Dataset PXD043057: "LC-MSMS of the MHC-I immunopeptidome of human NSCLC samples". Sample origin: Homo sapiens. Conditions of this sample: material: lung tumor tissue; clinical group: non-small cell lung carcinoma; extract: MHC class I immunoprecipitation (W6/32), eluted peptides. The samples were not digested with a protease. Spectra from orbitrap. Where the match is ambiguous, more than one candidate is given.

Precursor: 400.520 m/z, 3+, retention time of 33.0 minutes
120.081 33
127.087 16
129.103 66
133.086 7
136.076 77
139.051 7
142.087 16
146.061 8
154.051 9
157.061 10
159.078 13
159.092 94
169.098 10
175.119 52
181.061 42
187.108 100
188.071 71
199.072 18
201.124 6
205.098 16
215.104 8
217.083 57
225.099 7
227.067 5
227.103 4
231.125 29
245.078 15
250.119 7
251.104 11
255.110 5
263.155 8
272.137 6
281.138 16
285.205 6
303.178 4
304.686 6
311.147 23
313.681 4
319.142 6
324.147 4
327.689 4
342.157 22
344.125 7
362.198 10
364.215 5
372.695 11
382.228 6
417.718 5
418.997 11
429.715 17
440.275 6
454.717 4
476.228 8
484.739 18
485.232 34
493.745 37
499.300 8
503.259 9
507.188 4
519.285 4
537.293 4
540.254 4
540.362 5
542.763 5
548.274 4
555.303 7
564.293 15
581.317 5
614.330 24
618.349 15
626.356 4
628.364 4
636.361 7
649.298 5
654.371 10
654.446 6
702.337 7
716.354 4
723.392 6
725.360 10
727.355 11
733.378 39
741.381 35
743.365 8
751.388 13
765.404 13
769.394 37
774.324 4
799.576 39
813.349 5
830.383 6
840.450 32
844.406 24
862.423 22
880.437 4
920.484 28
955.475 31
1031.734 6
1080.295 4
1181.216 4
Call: DEDVDRKHW (secure)
Formula: C51H74N16O18
Theoretical neutral mass: 1198.5367 Da
Cleavages seen: 7 of 8
Measured neutral mass: 1198.538 Da
Fragment ions:
159.09	imm(W)
205.10	y1
217.08	a2
227.07	b2-18
245.08	b2
313.68	y4^2+
324.15	y2-18
342.16	y2
542.76	y8^2+
626.36	y4
741.38	y5
840.45	y6
955.48	y7